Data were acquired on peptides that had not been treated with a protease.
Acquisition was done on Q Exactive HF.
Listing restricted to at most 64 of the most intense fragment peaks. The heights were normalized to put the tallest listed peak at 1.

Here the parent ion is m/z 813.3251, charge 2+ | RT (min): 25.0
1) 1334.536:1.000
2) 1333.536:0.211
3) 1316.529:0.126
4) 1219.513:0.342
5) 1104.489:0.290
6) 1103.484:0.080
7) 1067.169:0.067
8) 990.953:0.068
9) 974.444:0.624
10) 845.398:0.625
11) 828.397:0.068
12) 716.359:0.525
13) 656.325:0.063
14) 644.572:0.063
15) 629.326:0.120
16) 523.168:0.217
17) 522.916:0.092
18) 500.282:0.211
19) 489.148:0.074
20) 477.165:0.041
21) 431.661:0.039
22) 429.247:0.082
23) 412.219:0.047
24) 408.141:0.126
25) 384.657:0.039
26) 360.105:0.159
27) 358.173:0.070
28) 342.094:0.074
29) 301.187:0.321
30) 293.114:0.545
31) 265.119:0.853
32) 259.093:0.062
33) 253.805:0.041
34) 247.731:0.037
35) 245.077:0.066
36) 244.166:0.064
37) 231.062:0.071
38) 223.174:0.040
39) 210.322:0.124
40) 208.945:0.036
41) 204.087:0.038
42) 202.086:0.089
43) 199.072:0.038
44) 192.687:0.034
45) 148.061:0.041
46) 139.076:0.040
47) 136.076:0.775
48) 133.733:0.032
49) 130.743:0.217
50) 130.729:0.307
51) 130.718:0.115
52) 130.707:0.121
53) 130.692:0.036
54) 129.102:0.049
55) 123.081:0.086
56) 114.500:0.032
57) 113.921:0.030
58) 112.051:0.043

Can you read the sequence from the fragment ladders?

With m/z 813.3251 and charge 2+, the precursor has a neutral mass of 1624.636 Da.

Stepping through the y ions from the C-terminus, beginning from water plus a proton (19.018):
y2 244.166: +225.148 = a gap consistent with K + P
y3 301.187: +57.021 = G
y4 429.247: +128.060 = Q
y5 500.282: +71.035 = A
y6 629.326: +129.044 = E
y7 716.359: +87.033 = S
y8 845.398: +129.039 = E
y9 974.444: +129.046 = E
y10 1103.484: +129.040 = E
y12 1333.536: +230.052 = possibly D + D
Subtract the last y ion from the whole peptide (MH+): 292.11 = a gap consistent with E + Y

In the b series, reading runs from the N-terminus and begins at a proton (1.007):
b2 293.114: +292.107 = a gap consistent with E + Y
b3 408.141: +115.027 = D
b4 523.168: +115.027 = D

Combined: [gap 292.107]DDEEESEAQG[gap 225.148]. These steps give only the mass of each gap.

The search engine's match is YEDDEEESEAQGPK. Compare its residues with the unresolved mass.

292.107 = YE (calculated 292.106)
225.148 = PK (calculated 225.148)
The whole peptide comes to 1624.638 Da, against 1624.636 measured.

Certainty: high, 99%
Peak assignments: 265.119 -> a2, 136.076 -> imm Y, 845.398 -> y8, 974.444 -> y9, 293.114 -> b2, 716.359 -> y7, 301.187 -> y3, 523.168 -> b4, 1333.536 -> y12, 500.282 -> y5, 360.105 -> internal EDD, 408.141 -> b3, 629.326 -> y6, 429.247 -> y4, 1103.484 -> y10, 342.094 -> internal EDD-H2O, 489.148 -> internal EDDE, 231.062 -> internal DD, 245.077 -> internal ED, 244.166 -> y2, 259.093 -> internal EE, 129.102 -> y1-H2O, 412.219 -> y4-NH3